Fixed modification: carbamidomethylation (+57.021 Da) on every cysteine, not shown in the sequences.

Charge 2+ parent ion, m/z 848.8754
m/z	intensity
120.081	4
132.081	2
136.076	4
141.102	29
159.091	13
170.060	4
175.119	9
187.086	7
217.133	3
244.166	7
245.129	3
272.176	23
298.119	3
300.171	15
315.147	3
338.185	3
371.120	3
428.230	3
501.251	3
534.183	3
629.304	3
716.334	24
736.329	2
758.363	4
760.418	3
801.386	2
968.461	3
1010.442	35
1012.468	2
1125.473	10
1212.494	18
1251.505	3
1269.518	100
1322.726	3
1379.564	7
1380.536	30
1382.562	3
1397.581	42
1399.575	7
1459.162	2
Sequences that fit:
1) LWQGSDYMSQYYR | 0.98
Modified residues: none; Error: +0.7 ppm; Matched intensity: 78%; Bonds covered: 10 of 12; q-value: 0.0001; Residues whose order the peaks leave open: L1-W2, Y7-M8
Ions assigned:
1269.518: y10
1397.581: y11
1010.442: y7
1380.536: y11-NH3
716.334: y5
272.176: a2
1212.494: y9
300.171: b2
159.091: immonium W
1125.473: y8
175.119: y1
1379.564: y11-H2O
136.076: immonium Y
1251.505: y10-H2O
501.251: y3
428.230: b3
338.185: y2
315.147: int WQ
629.304: y4

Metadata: Species in the dataset: Spodoptera frugiperda and Trichoplusia ni. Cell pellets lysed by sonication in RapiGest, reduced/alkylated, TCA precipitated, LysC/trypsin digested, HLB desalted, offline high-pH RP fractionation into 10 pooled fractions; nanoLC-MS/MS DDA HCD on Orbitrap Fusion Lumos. Recorded for this sample: strain: High Five; material: cells; extract: tryptic peptides, high pH reversed-phase prefractionated; method: MaxQuant Andromeda peak list, HCD FTMS. Proteins were digested with trypsin. Fragments with a clear isotope pattern were recalculated as singly charged ions.